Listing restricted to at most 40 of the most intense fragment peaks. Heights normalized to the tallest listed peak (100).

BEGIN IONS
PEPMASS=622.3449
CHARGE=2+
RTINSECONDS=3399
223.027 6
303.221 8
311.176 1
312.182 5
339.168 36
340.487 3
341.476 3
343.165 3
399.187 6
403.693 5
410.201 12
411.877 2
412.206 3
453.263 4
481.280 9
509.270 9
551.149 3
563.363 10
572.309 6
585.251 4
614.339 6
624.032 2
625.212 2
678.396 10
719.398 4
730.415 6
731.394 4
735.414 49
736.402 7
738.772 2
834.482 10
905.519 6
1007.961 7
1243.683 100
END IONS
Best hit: [-17.0265]-QNIAVGDIFKR, probability 0.99
Molecular formula: C56H90N16O16; Calculated mass: 1242.6721 Da; Precursor error: +2.6 ppm; Explained intensity: 73%; Cleavages seen: 5 of 10; Observed mass: 1242.675 Da; Residues the ladder does not order: Q1-I3, I8-R11
Fragment annotation:
y4	563.363
y5	678.396
y6	735.414
y7	834.482
y8	905.519
y8++	453.263
b3	339.168
b4	410.201
b5	509.270
a3	311.176
a5	481.280
precursor	1243.683

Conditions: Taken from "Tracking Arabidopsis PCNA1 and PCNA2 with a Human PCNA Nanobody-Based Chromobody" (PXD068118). The biological source of the sample is Arabidopsis thaliana. Recorded for this sample: material: flower buds; genotype: pPCNA1-PCNA1-TagRFP expressing; treatment: pull-down with RFP-Trap; extract: formaldehyde cross-linked RFP-Trap immunoprecipitate. Proteolysis: trypsin. Acquired on timsTOF Pro 2.